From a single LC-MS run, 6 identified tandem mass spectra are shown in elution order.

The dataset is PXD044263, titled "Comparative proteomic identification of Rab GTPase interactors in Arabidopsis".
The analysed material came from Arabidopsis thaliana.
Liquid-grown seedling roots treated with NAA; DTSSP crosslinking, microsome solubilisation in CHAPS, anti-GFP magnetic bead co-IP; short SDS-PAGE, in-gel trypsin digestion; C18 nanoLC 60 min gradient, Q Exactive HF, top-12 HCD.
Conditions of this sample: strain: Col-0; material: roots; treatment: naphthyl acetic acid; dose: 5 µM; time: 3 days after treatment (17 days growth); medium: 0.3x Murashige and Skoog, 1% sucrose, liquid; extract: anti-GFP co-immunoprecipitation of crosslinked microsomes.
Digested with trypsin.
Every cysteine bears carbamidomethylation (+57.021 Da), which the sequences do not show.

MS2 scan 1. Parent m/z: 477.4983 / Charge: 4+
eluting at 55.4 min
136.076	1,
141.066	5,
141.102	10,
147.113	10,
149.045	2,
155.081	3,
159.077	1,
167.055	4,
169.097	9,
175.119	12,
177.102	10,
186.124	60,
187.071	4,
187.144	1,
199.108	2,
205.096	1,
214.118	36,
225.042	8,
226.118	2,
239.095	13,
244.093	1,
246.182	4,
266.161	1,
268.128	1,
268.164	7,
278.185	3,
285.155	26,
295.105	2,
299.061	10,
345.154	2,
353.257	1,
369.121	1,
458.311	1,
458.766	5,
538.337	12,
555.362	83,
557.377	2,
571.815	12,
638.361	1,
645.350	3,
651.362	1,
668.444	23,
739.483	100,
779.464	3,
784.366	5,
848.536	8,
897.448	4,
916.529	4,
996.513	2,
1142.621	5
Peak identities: 147.113 (y1 +K); 246.182 (y2 +V); 779.464 (y6); 916.529 (y7 +H); 458.766 (y7^2); 1142.621 (y9 +PE); 571.815 (y9^2); 645.350 (y10^2 +F); 187.071 (b2 +AD); 244.093 (b3 +G); 159.077 (a2); 136.076 (Y immonium)
Suggested sequence: ADGFAGVFPEHKYEIVK 90%
Bonds covered: 8 of 16; Neutral mass: 1905.964 Da

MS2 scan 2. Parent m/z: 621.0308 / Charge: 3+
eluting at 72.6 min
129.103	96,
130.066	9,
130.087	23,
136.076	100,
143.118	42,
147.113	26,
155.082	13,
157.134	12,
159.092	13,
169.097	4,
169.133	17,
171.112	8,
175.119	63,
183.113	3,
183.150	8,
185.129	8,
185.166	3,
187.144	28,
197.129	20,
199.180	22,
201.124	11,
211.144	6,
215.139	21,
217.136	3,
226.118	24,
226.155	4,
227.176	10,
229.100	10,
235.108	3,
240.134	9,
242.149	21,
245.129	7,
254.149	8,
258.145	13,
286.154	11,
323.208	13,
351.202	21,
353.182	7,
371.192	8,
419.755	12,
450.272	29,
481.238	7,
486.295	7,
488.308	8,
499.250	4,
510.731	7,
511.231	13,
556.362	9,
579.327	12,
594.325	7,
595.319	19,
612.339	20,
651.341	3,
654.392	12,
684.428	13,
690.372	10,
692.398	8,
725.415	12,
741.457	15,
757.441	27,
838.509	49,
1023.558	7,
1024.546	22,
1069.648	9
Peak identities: 147.113 (y1 +K); 488.308 (y4 +VIE); 684.428 (y6 +PV); 741.457 (y7 +G); 419.755 (y8^2 +P); 371.192 (b3 +QEI); 499.250 (b4 +Q); 612.339 (b5 +L); 725.415 (b6 +I); 838.509 (b7 +L); 129.103 (y1-H2O); 130.087 (y1-NH3); 258.145 (y2-H2O); 130.066 (y2-NH3^2); 353.182 (b3-H2O); 481.238 (b4-H2O); 594.325 (b5-H2O); 595.319 (b5-NH3); 254.149 (int. GPV); 351.202 (int. PGPV); 450.272 (int. PGPVV)
Suggested sequence: QEIQLILANPGPVVIEK 98%
Bonds covered: 10 of 16; Neutral mass: 1860.071 Da

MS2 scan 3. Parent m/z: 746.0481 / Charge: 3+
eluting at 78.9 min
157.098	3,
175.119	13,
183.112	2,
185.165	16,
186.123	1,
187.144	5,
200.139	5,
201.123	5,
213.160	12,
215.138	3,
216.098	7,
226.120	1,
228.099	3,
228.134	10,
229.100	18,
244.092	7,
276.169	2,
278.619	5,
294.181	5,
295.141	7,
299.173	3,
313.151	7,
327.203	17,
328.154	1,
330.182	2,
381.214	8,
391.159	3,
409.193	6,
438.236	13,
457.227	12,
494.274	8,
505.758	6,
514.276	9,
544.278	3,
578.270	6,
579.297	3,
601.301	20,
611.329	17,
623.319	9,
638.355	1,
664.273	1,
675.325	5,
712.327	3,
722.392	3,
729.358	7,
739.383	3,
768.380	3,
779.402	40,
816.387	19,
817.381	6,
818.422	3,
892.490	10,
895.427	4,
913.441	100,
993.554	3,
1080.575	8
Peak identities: 294.181 (y2 +FK); 381.214 (y3 +S); 438.236 (y4 +G); 601.301 (y5 +Y); 729.358 (y6 +Q); 816.387 (y7 +S); 913.441 (y8 +P); 457.227 (y8^2); 213.160 (b2 +VL); 327.203 (b3 +N); 276.169 (y2-H2O); 712.327 (y6-NH3); 895.427 (y8-H2O); 638.355 (b7-NH3); 185.165 (a2); 183.112 (int. SI-H2O); 200.139 (int. LN-CO); 201.123 (int. SI); 216.098 (int. SQ); 228.134 (int. LN); 295.141 (int. PSQ-H2O); 299.173 (int. NLA); 313.151 (int. PSQ)
Suggested sequence: VLNLAGSYFTGSIPSQYGSFK 90%
Bonds covered: 9 of 20; Neutral mass: 2235.122 Da

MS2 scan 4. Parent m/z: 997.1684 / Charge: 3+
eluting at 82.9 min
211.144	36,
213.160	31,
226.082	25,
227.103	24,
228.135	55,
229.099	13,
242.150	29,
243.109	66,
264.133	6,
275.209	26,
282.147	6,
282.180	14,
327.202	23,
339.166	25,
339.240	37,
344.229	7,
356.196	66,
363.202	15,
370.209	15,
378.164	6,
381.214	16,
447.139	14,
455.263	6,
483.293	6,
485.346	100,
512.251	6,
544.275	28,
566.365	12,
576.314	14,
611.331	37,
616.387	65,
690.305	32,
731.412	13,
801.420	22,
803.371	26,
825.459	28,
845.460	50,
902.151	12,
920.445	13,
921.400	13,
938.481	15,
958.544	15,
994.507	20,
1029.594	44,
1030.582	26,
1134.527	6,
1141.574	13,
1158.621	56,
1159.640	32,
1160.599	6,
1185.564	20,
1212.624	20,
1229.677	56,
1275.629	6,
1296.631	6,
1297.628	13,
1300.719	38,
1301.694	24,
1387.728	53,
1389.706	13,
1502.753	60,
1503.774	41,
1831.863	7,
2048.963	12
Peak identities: 275.209 (y2 +KK); 485.346 (y4 +PI); 616.387 (y5 +M); 731.412 (y6 +D); 845.460 (y7 +N); 958.544 (y8 +L); 1029.594 (y9 +A); 1229.677 (y11 +AE); 1387.728 (y13 +SA); 1502.753 (y14 +D); 801.420 (y15^2 +V); 213.160 (b2 +VL); 327.202 (b3 +N); 455.263 (b4 +Q); 1158.621 (b10); 1831.863 (b17); 1212.624 (y11-NH3); 1141.574 (b10-NH3); 211.144 (int. PI); 228.135 (int. LN); 229.099 (int. MP); 242.150 (int. QL); 243.109 (int. NQ); 339.240 (int. PIK); 356.196 (int. LNQ); 447.139 (int. SEDD)
Suggested sequence: VLNQLNLFSEDDVDSAAEALNDMPIKK 99%
Bonds covered: 16 of 26; Neutral mass: 2988.483 Da

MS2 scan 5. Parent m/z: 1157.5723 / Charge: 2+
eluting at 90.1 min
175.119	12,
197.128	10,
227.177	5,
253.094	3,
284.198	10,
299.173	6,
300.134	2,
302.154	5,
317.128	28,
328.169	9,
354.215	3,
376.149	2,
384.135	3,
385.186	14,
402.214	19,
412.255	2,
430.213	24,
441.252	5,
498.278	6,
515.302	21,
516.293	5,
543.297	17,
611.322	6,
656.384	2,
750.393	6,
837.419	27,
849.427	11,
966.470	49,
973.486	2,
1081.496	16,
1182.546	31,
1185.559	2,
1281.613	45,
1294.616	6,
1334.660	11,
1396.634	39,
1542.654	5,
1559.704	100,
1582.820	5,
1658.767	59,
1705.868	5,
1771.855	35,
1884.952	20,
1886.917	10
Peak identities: 175.119 (y1 +R); 516.293 (y4 +NNI); 750.393 (y6 +SF); 837.419 (y7 +S); 966.470 (y8 +E); 1081.496 (y9 +D); 1182.546 (y10 +T); 1281.613 (y11 +V); 1396.634 (y12 +D); 1559.704 (y13 +Y); 1658.767 (y14 +V); 1771.855 (y15 +L); 1884.952 (y16 +L); 317.128 (b4); 430.213 (b5 +I); 543.297 (b6 +L); 656.384 (b7 +L); 498.278 (y4-H2O); 515.302 (a6); 227.177 (int. IL); 284.198 (int. GIL); 302.154 (int. MGI)
Suggested sequence: GAMGILLVYDVTDESSFNNIR 99%
Bonds covered: 14 of 20; Neutral mass: 2313.130 Da

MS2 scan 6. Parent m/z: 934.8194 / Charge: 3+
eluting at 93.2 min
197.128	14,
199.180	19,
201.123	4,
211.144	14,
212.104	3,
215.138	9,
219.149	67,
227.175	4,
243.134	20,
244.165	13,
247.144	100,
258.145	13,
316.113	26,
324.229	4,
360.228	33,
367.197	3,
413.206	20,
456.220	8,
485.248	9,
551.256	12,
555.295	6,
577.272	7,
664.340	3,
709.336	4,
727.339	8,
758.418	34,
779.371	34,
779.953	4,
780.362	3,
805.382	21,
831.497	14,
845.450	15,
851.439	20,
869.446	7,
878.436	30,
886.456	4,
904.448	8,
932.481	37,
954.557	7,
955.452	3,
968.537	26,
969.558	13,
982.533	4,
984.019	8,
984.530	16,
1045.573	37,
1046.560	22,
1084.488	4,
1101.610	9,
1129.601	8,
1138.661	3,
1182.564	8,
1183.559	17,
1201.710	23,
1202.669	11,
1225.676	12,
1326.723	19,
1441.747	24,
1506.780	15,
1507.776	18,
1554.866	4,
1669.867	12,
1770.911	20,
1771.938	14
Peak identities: 968.537 (y8); 1138.661 (y10 +GI); 1225.676 (y11 +S); 1326.723 (y12 +T); 1441.747 (y13 +D); 1669.867 (y15 +DI); 1770.911 (y16 +T); 984.019 (y18^2 +PV); 247.144 (b2 +FV); 360.228 (b3 +I); 219.149 (a2); 258.145 (int. SGI)
Suggested sequence: FVIIEM[+15.9949]SPVTDIDTSGIHSIEELLK 99%
Bonds covered: 10 of 24; Neutral mass: 2801.436 Da